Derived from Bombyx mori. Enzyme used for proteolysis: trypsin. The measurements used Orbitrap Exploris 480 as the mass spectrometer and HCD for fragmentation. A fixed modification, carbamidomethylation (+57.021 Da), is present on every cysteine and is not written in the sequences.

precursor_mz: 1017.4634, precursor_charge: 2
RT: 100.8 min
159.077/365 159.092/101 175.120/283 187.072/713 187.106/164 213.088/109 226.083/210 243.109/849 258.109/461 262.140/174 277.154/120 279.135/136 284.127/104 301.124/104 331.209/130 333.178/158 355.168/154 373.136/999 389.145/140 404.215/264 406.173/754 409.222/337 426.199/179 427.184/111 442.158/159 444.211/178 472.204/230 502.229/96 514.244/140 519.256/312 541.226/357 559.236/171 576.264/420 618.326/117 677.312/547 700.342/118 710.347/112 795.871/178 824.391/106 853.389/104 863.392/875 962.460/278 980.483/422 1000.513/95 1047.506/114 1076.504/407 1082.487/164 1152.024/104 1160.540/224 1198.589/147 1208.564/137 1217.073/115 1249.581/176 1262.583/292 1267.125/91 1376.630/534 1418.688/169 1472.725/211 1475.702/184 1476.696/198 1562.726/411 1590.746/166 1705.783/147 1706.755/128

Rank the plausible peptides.
DAADVSVNWNVWTGDAADK (prob. 0.99)

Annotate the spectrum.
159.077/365 [a2] 159.092/101 [imm(W)] 175.120/283 [unknown] 187.072/713 [b2] 187.106/164 [unknown] 213.088/109 [unknown] 226.083/210 [unknown] 243.109/849 [unknown] 258.109/461 [b3] 262.140/174 [y2] 277.154/120 [unknown] 279.135/136 [unknown] 284.127/104 [unknown] 301.124/104 [unknown] 331.209/130 [unknown] 333.178/158 [y3] 355.168/154 [unknown] 373.136/999 [b4] 389.145/140 [unknown] 404.215/264 [y4] 406.173/754 [unknown] 409.222/337 [unknown] 426.199/179 [unknown] 427.184/111 [unknown] 442.158/159 [unknown] 444.211/178 [a5] 472.204/230 [b5] 502.229/96 [unknown] 514.244/140 [int VNWN] 519.256/312 [unknown] 541.226/357 [b6-H2O] 559.236/171 [b6] 576.264/420 [y6] 618.326/117 [unknown] 677.312/547 [y7] 700.342/118 [unknown] 710.347/112 [unknown] 795.871/178 [unknown] 824.391/106 [unknown] 853.389/104 [unknown] 863.392/875 [y8] 962.460/278 [y9] 980.483/422 [unknown] 1000.513/95 [unknown] 1047.506/114 [unknown] 1076.504/407 [y10] 1082.487/164 [unknown] 1152.024/104 [unknown] 1160.540/224 [unknown] 1198.589/147 [unknown] 1208.564/137 [unknown] 1217.073/115 [unknown] 1249.581/176 [unknown] 1262.583/292 [y11] 1267.125/91 [unknown] 1376.630/534 [y12] 1418.688/169 [unknown] 1472.725/211 [unknown] 1475.702/184 [y13] 1476.696/198 [y13+i] 1562.726/411 [y14] 1590.746/166 [unknown] 1705.783/147 [unknown] 1706.755/128 [unknown]

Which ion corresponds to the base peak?
m/z 373.136 is labelled b4, which refers to the first 4 residues (DAAD), charge 1+.